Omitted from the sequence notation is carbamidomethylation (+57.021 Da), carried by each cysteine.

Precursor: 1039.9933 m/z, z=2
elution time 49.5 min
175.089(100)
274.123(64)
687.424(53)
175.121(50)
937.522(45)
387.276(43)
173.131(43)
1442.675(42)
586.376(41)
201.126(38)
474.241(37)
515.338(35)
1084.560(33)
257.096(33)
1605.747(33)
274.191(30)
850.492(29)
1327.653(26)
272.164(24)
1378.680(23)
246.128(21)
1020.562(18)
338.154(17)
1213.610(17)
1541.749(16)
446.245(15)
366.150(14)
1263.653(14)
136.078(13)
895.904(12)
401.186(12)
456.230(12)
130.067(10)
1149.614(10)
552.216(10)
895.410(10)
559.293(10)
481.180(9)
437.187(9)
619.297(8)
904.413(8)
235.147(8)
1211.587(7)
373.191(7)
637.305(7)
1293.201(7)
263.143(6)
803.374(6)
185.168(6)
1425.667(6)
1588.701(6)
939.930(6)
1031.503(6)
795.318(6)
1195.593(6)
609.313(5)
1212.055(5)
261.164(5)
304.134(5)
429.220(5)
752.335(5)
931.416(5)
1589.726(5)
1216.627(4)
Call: TVAW[+15.9949]YDNEM[+15.9949]SYTAQLVR
Match confidence: 90%
Lower-ranked matches: none
PTMs: oxidation on W4 and oxidation on M9
Calculated monoisotopic mass: 2077.9415 Da
Error: +14.7 ppm
Residues whose order the peaks leave open: T1-V2
Matched peaks:
175.089(100) = unknown
274.123(64) = internal-AW[+15.9949]
687.424(53) = y6
175.121(50) = y1
937.522(45) = y8
387.276(43) = y3
173.131(43) = a2
1442.675(42) = y12
586.376(41) = y5
201.126(38) = b2
474.241(37) = b4
515.338(35) = y4
1084.560(33) = y9
257.096(33) = unknown
1605.747(33) = y13
274.191(30) = y2
850.492(29) = y7
1327.653(26) = y11
272.164(24) = b3
1378.680(23) = y12-CH4SO
246.128(21) = internal-AW[+15.9949]-CO
1020.562(18) = y9-CH4SO
338.154(17) = internal-W[+15.9949]Y-CO
1213.610(17) = y10
1541.749(16) = y13-CH4SO
446.245(15) = a4
366.150(14) = internal-W[+15.9949]Y
1263.653(14) = y11-CH4SO
136.078(13) = immonium Y
895.904(12) = y14-NH3 2+
401.186(12) = unknown
456.230(12) = b4-H2O
130.067(10) = unknown
1149.614(10) = unknown
552.216(10) = internal-AW[+15.9949]YD
895.410(10) = y14-H2O 2+
559.293(10) = unknown
481.180(9) = internal-W[+15.9949]YD
437.187(9) = internal-AW[+15.9949]Y
619.297(8) = b5-H2O
904.413(8) = y14 2+
235.147(8) = unknown
1211.587(7) = unknown
373.191(7) = internal-VAW[+15.9949]
637.305(7) = b5
1293.201(7) = unknown
263.143(6) = unknown
803.374(6) = y13 2+
185.168(6) = unknown
1425.667(6) = unknown
1588.701(6) = unknown
939.930(6) = y15 2+
1031.503(6) = unknown
795.318(6) = unknown
1195.593(6) = y10-H2O
609.313(5) = a5
1212.055(5) = unknown
261.164(5) = unknown
304.134(5) = unknown
429.220(5) = unknown
752.335(5) = b6
931.416(5) = y15-NH3 2+
1589.726(5) = unknown
1216.627(4) = unknown

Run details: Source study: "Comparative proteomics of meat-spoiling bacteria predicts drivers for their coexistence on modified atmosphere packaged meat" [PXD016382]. Recorded for this sample: material: bacterial cells; medium: meat simulation medium; time: exponential growth phase. The enzyme used for digestion was trypsin. Acquisition details: instrument Q Exactive HF-X, fragmentation HCD.